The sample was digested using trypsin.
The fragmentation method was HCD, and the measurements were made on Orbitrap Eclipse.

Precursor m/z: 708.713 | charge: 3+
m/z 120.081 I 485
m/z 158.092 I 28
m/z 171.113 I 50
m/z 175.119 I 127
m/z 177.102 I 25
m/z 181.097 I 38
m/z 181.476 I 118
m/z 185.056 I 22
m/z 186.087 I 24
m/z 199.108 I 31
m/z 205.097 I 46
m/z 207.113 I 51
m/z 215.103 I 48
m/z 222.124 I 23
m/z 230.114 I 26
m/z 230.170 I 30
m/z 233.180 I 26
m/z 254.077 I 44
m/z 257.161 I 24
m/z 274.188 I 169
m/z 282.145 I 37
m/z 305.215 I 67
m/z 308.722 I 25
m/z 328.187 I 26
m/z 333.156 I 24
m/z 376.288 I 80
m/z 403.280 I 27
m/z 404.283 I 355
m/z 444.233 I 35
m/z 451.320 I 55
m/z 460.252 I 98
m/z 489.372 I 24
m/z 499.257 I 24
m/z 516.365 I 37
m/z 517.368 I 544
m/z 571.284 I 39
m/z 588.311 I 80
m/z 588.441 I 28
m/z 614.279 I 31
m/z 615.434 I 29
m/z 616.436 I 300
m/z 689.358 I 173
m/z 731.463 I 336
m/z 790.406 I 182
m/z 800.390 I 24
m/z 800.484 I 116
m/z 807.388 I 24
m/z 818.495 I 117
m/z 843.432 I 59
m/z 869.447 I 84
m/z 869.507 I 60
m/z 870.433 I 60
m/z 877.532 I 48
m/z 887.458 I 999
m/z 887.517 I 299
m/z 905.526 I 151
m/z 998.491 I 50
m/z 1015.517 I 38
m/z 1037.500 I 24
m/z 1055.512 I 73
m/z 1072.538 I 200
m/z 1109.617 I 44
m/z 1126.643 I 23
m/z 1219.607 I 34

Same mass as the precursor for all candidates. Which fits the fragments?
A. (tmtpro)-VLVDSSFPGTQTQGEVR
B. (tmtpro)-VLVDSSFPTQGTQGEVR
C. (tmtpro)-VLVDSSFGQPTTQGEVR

Option: C; peptide: (tmtpro)-VLVDSSFGQPTTQGEVR.

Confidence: firm
Fragment matches:
120.081,F immonium
158.092,y1-NH3
171.113,int. PT-CO
175.119,y1
177.102,int. FG-CO
181.097,int. PT-H2O
186.087,int. GQ
199.108,int. PT
205.097,int. FG
215.103,int. VD
230.114,int. TQ
257.161,y2-NH3
274.188,y2
305.215,cleaved tag
328.187,int. LVD
333.156,int. FGQ
376.288,a1
404.283,b1
444.233,y8 2+
460.252,y4
489.372,a2
499.257,y9-H2O 2+
517.368,b2
571.284,y5-NH3
588.311,y5
588.441,a3
614.279,int. PTTQGE
616.436,b3
689.358,y6
731.463,b4
790.406,y7
800.484,b5-H2O
818.495,b5
869.447,y8-H2O
870.433,y8-NH3
877.532,a6
887.458,y8
887.517,b6-H2O
905.526,b6
998.491,y9-NH3
1015.517,y9
1055.512,y10-NH3
1072.538,y10
1109.617,b8
1219.607,y11